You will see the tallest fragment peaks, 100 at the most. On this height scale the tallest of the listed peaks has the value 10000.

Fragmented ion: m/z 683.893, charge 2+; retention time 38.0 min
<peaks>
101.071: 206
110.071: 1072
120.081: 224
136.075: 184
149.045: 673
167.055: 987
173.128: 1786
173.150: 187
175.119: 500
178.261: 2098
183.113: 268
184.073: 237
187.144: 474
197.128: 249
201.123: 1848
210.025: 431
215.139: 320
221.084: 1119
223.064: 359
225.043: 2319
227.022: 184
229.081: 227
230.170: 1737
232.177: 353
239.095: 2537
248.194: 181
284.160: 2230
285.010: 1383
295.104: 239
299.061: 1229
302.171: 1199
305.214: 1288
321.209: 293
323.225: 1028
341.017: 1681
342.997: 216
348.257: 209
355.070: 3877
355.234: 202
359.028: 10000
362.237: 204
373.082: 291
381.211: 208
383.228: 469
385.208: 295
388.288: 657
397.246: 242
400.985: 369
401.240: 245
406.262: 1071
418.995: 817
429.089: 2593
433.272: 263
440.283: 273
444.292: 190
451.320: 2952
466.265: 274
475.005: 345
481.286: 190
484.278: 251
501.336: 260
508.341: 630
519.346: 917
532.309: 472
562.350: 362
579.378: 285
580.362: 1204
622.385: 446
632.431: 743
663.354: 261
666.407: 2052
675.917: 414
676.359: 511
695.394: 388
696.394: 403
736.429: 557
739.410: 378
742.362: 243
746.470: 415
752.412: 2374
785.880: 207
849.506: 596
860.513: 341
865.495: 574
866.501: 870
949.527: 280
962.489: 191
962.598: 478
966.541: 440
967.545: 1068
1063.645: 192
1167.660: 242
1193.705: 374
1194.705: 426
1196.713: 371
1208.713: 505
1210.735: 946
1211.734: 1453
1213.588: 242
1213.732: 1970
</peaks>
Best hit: TVTVTLGDEK[+304.2071] - near certain
Modifications: a TMTpro tag on K10
Molecular formula: C53[13C]7H104N12[15N]2O21
Calculated monoisotopic mass: 1365.7676 Da
Intensity explained: 22%
Cleavages seen: 8 of 9
Protein's organism: Mus musculus
Order not shown by the fragments: T1-V2
Labelled peaks:
- 451.32: y1 +K[+304.2071]
- 580.36: y2 +E
- 695.39: y3 +D
- 752.41: y4 +G
- 865.50: y5 +L
- 966.54: y6 +T
- 201.12: b2 +TV
- 302.17: b3 +T
- 401.24: b4 +V
- 562.35: y2-H2O
- 183.11: b2-H2O
- 284.16: b3-H2O
- 383.23: b4-H2O
- 484.28: b5-H2O
- 173.13: a2
- 305.21: intact tag

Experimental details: Biological source: Mus musculus. Sample conditions: material: heart. Cleavage enzyme: trypsin. The fragmentation method was HCD, and the measurements were made on Orbitrap Fusion Lumos.